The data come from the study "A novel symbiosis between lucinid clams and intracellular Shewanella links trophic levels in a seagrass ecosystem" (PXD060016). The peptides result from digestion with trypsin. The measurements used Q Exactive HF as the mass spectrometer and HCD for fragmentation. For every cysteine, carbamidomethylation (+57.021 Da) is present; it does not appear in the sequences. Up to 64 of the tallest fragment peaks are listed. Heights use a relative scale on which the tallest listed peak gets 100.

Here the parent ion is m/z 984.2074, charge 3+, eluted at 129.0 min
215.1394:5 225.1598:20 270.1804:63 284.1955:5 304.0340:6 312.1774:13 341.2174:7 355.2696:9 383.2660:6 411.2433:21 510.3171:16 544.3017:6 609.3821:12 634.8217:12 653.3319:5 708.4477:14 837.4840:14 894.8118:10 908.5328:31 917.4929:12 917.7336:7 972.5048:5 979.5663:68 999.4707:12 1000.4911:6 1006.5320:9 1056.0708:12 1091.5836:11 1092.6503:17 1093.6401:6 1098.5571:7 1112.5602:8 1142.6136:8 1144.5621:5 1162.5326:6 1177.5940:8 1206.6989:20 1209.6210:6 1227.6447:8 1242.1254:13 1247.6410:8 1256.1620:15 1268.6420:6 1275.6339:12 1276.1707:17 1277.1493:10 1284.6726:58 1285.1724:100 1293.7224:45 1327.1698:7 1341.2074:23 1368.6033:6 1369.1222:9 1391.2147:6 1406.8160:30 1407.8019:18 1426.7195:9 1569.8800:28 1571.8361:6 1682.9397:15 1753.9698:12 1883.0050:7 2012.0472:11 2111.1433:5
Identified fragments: 312.18 = y2, 411.24 = y3, 510.32 = y4, 609.38 = y5, 708.45 = y6, 837.48 = y7, 908.53 = y8, 979.57 = y9, 1092.65 = y10, 1206.70 = y11, 1293.72 = y12, 1406.82 = y13, 1569.88 = y14, 1682.94 = y15, 1753.97 = y16, 1883.01 = y17, 2012.05 = y18, 1006.53 = y18 2+, 2111.14 = y19, 1056.07 = y19 2+, 1091.58 = y20 2+, 1227.64 = y23 2+, 1256.16 = y24 2+, 1284.67 = y25 2+, 1341.21 = y26 2+, 270.18 = b3, 383.27 = b4, 1268.64 = b14, 1247.64 = y24-NH3 2+, 1276.17 = y25-NH3 2+, 355.27 = a4, 284.20 = int(AVI), 341.22 = int(AVIG), 1285.17 = y25 2+ 13C
Matches:
- VAVIGGGNTAVEEALYLSNIAAEVVVVHR, 99%
Formula: C131H216N36O41
Theoretical neutral mass: 2949.5924 Da
Precursor mass error: +2.7 ppm
Explained intensity: 74%
Bond coverage: 23 of 28
Measured neutral mass: 2949.600 Da
Order not shown by the fragments: V1-V3, G7-T9, H28-R29